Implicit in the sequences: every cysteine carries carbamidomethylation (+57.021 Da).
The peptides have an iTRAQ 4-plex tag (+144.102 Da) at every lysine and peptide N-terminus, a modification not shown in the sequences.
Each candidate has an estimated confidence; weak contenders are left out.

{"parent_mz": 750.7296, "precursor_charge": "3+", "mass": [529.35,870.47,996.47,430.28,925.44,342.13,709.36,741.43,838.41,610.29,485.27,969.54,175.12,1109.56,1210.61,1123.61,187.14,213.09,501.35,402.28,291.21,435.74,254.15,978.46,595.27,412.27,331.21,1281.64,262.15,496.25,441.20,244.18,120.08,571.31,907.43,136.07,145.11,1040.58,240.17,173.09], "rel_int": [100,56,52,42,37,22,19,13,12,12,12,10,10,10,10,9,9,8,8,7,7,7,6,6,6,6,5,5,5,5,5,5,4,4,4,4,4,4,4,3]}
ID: VSVVPDEVATIASEVNSFSR (secure)
Share of listed intensity explained: 89%
Cleavages seen: 17 of 19
Source protein: FAD synthase (Flad1, Q8R123)
Precursor neutral mass: 2249.167 Da
Stretches of unproven order: P5-D6, S17-F18
Peak identities: 175.12 [y1], 262.15 [y2], 496.25 [y4], 610.29 [y5], 709.36 [y6], 838.41 [y7], 925.44 [y8], 996.47 [y9], 1109.56 [y10], 1210.61 [y11], 1281.64 [y12], 244.18 [b1], 331.21 [b2], 430.28 [b3], 529.35 [b4], 741.43 [b6], 870.47 [b7], 969.54 [b8], 1040.58 [b9], 907.43 [y8-H2O], 978.46 [y9-H2O], 412.27 [b3-H2O], 1123.61 [b10-H2O], 402.28 [a3], 501.35 [a4], 173.09 [int. AT], 213.09 [int. PD], 342.13 [int. PDE], 441.20 [int. VPDE], 120.08 [F immonium], 145.11 [tag ion]

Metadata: Organism(s): Mus musculus. Conditions of this sample: material: sperm; itraq mix: Cmtm4 knockout and wild type. Peptides were produced with trypsin as the protease. Tandem mass spectra were obtained on Q Exactive.